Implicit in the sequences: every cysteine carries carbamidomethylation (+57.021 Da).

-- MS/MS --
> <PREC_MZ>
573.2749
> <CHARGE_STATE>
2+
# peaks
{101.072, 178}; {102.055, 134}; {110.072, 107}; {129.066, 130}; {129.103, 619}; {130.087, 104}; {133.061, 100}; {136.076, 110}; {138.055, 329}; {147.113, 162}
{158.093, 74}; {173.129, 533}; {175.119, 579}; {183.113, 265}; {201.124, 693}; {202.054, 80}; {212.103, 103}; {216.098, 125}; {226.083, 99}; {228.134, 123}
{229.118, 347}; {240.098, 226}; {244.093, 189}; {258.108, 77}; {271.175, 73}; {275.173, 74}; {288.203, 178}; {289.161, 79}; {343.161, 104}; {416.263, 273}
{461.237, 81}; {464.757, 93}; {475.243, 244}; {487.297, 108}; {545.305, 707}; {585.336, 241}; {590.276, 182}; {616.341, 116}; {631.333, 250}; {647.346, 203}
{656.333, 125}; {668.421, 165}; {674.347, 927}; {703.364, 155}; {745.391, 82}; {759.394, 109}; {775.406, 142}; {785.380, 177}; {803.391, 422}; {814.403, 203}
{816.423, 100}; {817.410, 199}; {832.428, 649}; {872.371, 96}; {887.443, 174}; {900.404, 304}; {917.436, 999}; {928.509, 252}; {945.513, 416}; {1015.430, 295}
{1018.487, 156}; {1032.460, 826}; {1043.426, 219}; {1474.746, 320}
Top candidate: LDNEEEQLR (prob. 99%)
Modifications: none | Chemical formula: C46H76N14O20 | Theoretical neutral mass: 1144.5360 Da | Share of listed intensity explained: 51% | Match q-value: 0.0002 | Species: Trypanosoma brucei | Observed mass: 1144.535 Da | Residues the ladder does not order: none
Explained peaks:
101.072	Q immonium
102.055	E immonium
158.093	y1-NH3
175.119	y1
201.124	a2
216.098	int(NE-CO)
226.083	int(NE-H2O)
229.118	b2
240.098	int(EQ-H2O)
244.093	int(NE)
258.108	int(EQ)
271.175	y2-NH3
288.203	y2
343.161	b3
416.263	y3
545.305	y4
656.333	y5-H2O
674.347	y5
785.380	y6-H2O
803.391	y6
900.404	y7-NH3
917.436	y7
1015.430	y8-NH3
1032.460	y8

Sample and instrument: The origin of the sample is Trypanosoma brucei. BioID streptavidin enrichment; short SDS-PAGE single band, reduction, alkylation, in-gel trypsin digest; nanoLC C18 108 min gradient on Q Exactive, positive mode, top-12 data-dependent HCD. Conditions of this sample: material: cells; time: bloodstream form. The peptides result from digestion with trypsin. These spectra were measured on Q Exactive. The software merged each recognised isotope cluster into one peak at charge 1.